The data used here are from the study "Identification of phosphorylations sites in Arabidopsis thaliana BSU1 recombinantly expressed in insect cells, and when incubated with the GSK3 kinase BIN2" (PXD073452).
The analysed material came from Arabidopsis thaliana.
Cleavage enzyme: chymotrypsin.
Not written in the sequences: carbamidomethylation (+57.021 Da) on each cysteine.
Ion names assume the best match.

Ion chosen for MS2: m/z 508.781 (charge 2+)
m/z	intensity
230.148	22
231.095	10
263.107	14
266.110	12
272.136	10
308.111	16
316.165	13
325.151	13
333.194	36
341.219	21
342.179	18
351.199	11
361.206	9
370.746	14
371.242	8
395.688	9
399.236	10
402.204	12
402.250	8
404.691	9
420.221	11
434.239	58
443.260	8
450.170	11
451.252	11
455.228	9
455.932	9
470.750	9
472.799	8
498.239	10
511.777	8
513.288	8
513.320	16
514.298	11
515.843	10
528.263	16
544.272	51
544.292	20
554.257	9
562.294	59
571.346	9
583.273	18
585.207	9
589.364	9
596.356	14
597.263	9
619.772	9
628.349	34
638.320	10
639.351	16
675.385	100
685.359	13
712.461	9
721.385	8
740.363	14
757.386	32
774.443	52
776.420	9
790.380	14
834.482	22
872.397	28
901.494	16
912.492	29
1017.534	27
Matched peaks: y2 +KW at 333.194, y3 +T at 434.239, y4 +Q at 562.294, y5 +L at 675.385, y6 +V at 774.443, b3 +NQV at 342.179, y2-NH3 at 316.165, y4-H2O at 544.292, b3-NH3 at 325.151, int. QVL at 341.219
Peptide call: NQVLQTKW
Confidence in the match: high
Close rivals: none found
Mods: none; Elemental formula: C46H73N13O13; Calculated mass: 1015.5451 Da; Bonds covered: 5 of 7; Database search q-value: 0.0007